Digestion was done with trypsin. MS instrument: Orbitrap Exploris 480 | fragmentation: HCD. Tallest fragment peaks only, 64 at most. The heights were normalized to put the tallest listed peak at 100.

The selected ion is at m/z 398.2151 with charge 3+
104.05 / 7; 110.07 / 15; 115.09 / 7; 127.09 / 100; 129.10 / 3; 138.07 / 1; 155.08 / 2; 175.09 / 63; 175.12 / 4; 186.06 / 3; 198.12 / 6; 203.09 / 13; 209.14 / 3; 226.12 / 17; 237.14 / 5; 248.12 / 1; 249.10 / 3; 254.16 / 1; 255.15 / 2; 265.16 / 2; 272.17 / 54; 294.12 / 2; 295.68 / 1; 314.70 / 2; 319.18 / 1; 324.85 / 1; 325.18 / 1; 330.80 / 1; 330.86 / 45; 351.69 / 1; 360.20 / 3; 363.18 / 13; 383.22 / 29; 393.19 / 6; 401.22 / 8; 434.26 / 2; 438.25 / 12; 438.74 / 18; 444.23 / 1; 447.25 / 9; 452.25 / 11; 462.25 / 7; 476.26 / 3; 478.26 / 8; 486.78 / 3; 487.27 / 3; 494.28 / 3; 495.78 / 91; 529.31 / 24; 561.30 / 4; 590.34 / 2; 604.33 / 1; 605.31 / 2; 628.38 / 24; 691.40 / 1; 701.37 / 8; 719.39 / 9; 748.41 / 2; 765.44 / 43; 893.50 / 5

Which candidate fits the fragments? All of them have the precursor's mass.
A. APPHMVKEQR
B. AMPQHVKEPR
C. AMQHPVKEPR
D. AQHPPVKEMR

Best fit: B
Matched b and y ions stand at 2 for A, 14 for B, 10 for C and 3 for D.

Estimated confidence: very high
Interpreted peaks:
104.05  M immonium
110.07  H immonium
175.09  a2
175.12  y1
198.12  internal PQ-CO
203.09  b2
209.14  internal HV-CO
226.12  internal PQ
237.14  internal HV
254.16  y2-H2O
255.15  y2-NH3
265.16  y4++
272.17  y2
314.70  y5++
330.86  y8+++
363.18  internal PQH
383.22  y6++
401.22  y3
438.25  y7-H2O++
438.74  y7-NH3++
447.25  y7++
462.25  internal PQHV
486.78  y8-H2O++
487.27  y8-NH3++
494.28  internal HVKE
495.78  y8++
529.31  y4
561.30  y9++
590.34  internal PQHVK
628.38  y5
719.39  internal PQHVKE
748.41  y6-NH3
765.44  y6
893.50  y7